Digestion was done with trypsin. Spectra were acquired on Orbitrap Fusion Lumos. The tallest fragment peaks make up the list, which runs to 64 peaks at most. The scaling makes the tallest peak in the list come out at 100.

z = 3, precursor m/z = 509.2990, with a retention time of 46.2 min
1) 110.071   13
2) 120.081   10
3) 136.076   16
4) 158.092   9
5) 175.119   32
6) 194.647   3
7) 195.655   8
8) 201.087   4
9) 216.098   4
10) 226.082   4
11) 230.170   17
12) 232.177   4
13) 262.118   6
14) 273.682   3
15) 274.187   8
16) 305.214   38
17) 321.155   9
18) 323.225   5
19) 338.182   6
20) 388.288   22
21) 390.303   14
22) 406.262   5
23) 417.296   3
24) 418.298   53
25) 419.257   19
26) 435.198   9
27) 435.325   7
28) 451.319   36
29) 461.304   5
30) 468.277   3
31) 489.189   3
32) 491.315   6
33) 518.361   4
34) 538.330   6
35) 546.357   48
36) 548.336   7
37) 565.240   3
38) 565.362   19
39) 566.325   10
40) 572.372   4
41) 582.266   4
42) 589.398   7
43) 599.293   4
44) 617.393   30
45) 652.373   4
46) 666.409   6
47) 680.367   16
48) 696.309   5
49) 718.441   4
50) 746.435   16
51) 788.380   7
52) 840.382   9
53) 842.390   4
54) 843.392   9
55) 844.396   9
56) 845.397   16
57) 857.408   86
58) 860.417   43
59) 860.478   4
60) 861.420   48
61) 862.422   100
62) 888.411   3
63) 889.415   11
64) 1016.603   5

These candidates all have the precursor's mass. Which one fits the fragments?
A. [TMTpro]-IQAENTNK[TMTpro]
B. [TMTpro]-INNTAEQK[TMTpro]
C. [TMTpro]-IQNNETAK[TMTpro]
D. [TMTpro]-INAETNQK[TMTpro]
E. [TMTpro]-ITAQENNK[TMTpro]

Final answer: A, [TMTpro]-IQAENTNK[TMTpro]. The number of matched b and y ions is 8 for A, 2 for B, 3 for C, 2 for D and 4 for E.

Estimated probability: 99%
Fragment annotation: y1 at 451.319, y2 at 565.362, y3 at 666.409, b1 at 418.298, b2 at 546.357, b3 at 617.393, b4 at 746.435, b5 at 860.478, y2-NH3 at 548.336, a1 at 390.303, a2 at 518.361, a3 at 589.398, a4 at 718.441, intact tag at 305.214